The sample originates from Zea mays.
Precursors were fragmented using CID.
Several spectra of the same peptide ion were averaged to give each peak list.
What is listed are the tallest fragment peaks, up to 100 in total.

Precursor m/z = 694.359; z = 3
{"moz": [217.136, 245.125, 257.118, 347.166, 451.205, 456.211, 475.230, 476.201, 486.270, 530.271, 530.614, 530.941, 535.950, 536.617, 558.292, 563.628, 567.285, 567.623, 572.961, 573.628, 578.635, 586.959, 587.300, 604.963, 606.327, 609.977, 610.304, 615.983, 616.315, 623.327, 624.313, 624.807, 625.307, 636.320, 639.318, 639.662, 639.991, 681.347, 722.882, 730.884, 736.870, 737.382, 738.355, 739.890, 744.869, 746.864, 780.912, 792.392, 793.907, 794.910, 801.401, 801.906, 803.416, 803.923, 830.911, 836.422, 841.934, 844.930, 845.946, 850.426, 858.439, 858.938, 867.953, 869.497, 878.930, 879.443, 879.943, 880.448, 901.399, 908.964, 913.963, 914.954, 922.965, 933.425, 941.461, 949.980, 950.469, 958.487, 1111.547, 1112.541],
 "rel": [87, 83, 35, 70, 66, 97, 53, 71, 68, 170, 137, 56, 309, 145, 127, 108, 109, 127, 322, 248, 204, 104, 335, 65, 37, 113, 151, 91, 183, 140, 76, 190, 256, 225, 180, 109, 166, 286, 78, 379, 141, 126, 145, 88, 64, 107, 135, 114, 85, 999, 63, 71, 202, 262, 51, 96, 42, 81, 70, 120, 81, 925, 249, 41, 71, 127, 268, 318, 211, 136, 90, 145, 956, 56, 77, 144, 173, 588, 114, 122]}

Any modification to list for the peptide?
No.

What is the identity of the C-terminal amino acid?
The residue is phenylalanine (F).

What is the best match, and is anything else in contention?
MIIQHDYPLHIVQQQAF 0.99

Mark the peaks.
245.125: b2
486.270: b4
623.327: b5
738.355: b6
451.205: b7++
1111.547: b9
624.807: b10++
681.347: b11++
730.884: b12++
794.910: b13++
858.938: b14++
922.965: b15++
958.487: b16++
347.166: y3-H2O
475.230: y4-H2O
476.201: y4-NH3
850.426: b14-NH3++
913.963: b15-H2O++
949.980: b16-NH3++
217.136: a2
257.118: internal-QQ
456.211: internal-QQQA
625.307: b10++ M+1
950.469: b16-NH3++ M+1
1112.541: b9 M+1

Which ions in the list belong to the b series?
b2, b4, b5, b6, b7, b9, b10, b11, b12, b13, b14, b15 and b16.

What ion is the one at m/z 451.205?
What appears at m/z 451.205 is b7++, namely the first 7 residues (MIIQHDY), charge 2+.